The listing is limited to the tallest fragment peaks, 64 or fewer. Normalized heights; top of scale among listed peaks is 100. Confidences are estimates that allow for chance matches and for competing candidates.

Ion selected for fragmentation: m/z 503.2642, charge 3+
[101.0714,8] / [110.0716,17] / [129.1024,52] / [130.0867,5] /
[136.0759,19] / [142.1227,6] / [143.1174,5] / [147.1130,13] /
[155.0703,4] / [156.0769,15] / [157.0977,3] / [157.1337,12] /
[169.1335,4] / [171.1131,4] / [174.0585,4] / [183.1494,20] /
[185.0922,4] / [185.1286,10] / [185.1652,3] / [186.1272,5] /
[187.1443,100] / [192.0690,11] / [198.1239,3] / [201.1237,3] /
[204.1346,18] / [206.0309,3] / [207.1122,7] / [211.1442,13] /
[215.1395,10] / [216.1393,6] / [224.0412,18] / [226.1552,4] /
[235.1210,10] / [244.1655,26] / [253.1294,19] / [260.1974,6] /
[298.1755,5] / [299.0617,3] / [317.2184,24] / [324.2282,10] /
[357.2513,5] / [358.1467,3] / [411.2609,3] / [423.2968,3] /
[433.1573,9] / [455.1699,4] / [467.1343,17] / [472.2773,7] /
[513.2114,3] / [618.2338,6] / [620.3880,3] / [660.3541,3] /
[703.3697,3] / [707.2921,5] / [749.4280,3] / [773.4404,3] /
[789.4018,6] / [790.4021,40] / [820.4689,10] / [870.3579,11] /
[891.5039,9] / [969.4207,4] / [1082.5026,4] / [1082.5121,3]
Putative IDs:
1) KSPILVYGHMEPH (fairly confident, 95%)
Formula: C69H106N18O18S
Monoisotopic mass: 1506.7653 Da
Error: +3.6 ppm
Intensity explained: 17%
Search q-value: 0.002
Species: Bacillus subtilis
Observed mass: 1506.771 Da
Assigned peaks: 253.13 y(2)+ | 136.08 Y immonium | 110.07 H immonium | 156.08 y(1)+ | 870.36 y(7)+ | 235.12 y(2)-H2O+ | 707.29 y(6)+ | 969.42 y(8)+ | 198.12 b(2)-H2O+ | 157.10 b(3)++ | 1082.51 y(9)+ | 513.21 y(4)+

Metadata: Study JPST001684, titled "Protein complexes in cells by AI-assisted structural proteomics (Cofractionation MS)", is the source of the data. Species: Bacillus subtilis subsp. subtilis str. 168. The sample: strain: 168. Digestion enzyme: trypsin. The experiment used Q Exactive as its mass spectrometer.